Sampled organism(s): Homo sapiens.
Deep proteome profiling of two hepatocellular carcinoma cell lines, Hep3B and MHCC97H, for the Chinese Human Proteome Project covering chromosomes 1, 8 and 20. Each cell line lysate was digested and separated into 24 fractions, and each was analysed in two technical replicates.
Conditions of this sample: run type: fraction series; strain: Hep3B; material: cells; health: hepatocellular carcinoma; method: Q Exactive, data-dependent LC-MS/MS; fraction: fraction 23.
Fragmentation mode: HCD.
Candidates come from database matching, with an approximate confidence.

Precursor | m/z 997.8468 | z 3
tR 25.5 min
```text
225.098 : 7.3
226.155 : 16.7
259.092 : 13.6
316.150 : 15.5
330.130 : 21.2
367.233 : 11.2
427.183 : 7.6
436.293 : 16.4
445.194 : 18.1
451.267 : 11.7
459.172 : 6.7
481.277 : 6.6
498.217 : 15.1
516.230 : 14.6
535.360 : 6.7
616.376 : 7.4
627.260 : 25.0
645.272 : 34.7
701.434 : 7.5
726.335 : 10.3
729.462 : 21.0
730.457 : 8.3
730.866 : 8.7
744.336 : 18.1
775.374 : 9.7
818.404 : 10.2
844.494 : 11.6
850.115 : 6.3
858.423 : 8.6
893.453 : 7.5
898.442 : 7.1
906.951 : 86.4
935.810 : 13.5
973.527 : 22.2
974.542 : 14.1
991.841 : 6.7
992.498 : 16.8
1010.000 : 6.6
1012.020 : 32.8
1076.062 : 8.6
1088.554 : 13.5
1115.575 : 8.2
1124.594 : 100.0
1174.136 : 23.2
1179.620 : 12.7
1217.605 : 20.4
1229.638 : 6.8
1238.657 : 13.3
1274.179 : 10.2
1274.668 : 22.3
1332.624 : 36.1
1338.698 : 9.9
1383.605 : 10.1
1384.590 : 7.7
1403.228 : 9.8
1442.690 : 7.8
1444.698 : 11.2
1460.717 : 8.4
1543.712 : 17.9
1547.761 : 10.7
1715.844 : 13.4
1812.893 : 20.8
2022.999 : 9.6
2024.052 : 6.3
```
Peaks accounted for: 616.38 = y5, 729.46 = y6 +I, 844.49 = y7 +D, 973.53 = y8 +E, 1088.55 = y9 +D, 1217.61 = y10 +E, 1332.62 = y11 +D, 1460.72 = y12 +K, 730.87 = y12²⁺, 1547.76 = y13 +S, 1715.84 = y15 +PA, 858.42 = y15²⁺, 1812.89 = y16 +P, 906.95 = y16²⁺, 2023.00 = y18 +PL, 1012.02 = y18²⁺, 1076.06 = y19²⁺ +K, 1124.59 = y20²⁺ +P, 1174.14 = y21²⁺ +V, 1238.66 = y22²⁺ +E, 1274.18 = y23²⁺ +A, 1338.70 = y24²⁺ +E, 1403.23 = y25²⁺ +E, 935.81 = y25³⁺, 316.15 = b3 +SVE, 445.19 = b4 +E, 516.23 = b5 +A, 645.27 = b6 +E, 744.34 = b7 +V, 1179.62 = b11, 1010.00 = b19²⁺, 1442.69 = y12-H2O, 898.44 = y16-NH3²⁺, 1115.58 = y20-H2O²⁺, 1229.64 = y22-H2O²⁺, 427.18 = b4-H2O, 498.22 = b5-H2O, 627.26 = b6-H2O, 726.34 = b7-H2O, 991.84 = precursor-H2O³⁺, 226.16 = internal-PK, 259.09 = internal-EE, 330.13 = internal-EEA, 436.29 = internal-PKPL, 459.17 = internal-EEAE, 481.28 = internal-PPASK
Interpretation: SVEEAEVPKPLPPASKDEDEDIQSILR, 99%
Chemical formula: C129H211N33O48 | Monoisotopic mass: 2990.5084 Da | Precursor mass error: +3.4 ppm | Matched intensity: 81% | Backbone bonds with an ion: 19 of 26 | Protein match: Ladinin-1 (LAD1, O00515) | Position in protein: 64-90 | Organism: Homo sapiens | Residues the ladder does not order: S1-V2, P10-L11, P13-A14, Q23-R27